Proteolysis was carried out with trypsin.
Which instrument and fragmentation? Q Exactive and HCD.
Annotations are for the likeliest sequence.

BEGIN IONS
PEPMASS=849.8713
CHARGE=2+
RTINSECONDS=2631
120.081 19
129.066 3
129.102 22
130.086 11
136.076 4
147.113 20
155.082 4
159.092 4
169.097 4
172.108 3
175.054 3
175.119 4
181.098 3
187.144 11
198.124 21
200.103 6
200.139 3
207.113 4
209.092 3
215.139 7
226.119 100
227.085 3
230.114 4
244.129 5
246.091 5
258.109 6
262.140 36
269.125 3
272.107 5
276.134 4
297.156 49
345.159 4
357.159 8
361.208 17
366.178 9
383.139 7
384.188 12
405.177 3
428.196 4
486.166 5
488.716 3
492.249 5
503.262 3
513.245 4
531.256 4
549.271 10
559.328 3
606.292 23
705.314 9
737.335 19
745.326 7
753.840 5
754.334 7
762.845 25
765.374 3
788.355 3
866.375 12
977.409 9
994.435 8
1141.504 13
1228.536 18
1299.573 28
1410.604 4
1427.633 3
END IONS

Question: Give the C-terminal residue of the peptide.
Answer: K, that is, lysine.

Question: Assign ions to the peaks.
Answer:
y1 +K: 147.113
y2 +D: 262.140
y3 +V: 361.208
y4 +M: 492.249
y5 +G: 549.271
y6 +G: 606.292
y7 +M: 737.335
y8 +E: 866.375
y9 +Q: 994.435
y10 +F: 1141.504
y11 +S: 1228.536
y12 +A: 1299.573
y13 +Q: 1427.633
y14(2+) +P: 762.845
b1 +(carb)-M: 175.054
b2 +P: 272.107
y1-H2O: 129.102
y1-NH3: 130.086
y2-H2O: 244.129
y5-H2O: 531.256
y9-NH3: 977.409
y9-H2O(2+): 488.716
y13-NH3: 1410.604
y14-H2O(2+): 753.840
y14-NH3(2+): 754.334
b3-NH3: 383.139
internal QA-CO: 172.108
internal PQ-CO: 198.124
internal QA: 200.103
internal PQ: 226.119
internal QE-CO: 230.114
internal MGG: 246.091
internal QE: 258.109
internal FQ: 276.134
internal PQA: 297.156
internal GGMV: 345.159
internal PQAS: 384.188
internal FQE: 405.177
immonium F: 120.081

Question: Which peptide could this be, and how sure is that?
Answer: (carb)-MPQASFQEMGGMVDK - fairly confident, 85%